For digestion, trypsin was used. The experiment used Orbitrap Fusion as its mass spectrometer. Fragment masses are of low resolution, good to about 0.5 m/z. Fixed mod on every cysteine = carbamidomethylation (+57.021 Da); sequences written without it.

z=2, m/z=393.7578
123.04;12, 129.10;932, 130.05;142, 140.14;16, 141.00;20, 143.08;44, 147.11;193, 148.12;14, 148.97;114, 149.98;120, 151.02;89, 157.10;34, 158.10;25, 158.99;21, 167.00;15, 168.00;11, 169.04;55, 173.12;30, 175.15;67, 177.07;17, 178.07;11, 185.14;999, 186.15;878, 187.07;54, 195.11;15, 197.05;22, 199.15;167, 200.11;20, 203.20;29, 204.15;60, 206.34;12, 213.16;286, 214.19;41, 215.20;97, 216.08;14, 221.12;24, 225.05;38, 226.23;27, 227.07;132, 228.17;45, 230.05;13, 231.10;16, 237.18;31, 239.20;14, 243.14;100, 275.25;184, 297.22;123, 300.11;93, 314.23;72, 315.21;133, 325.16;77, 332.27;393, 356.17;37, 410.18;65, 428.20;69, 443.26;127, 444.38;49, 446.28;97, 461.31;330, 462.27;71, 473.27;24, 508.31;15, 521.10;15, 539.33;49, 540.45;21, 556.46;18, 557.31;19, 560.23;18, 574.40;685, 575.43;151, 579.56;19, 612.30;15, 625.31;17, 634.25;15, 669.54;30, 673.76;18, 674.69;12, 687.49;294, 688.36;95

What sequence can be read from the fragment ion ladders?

The neutral mass calculated from the precursor m/z 393.7578 and charge 2+ is 785.501 Da.

y series, reading in from the C-terminus, initial value water plus a proton (19.018):
y1 147.11: +128.09 = K/Q
y2 275.25: +128.14 = K/Q
y3 332.27: +57.02 = G
y4 461.31: +129.04 = E
y5 574.40: +113.09 = L/I
y6 687.49: +113.09 = L/I
Subtract the last y ion from the whole peptide (MH+): 99.02 = V

VLLEGKK, calculated mass 785.501 Da, is the peptide that was matched. These steps cannot tell L from I or K from Q.

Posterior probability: 99%
Matched peaks:
mz,ion
129.10,y1-H2O
147.11,y1
185.14,a2
213.16,b2
275.25,y2
314.23,y3-H2O
315.21,y3-NH3
332.27,y3
443.26,y4-H2O
461.31,y4
462.27,y4 13C
574.40,y5
575.43,y5 13C
669.54,y6-H2O
687.49,y6
688.36,y6 13C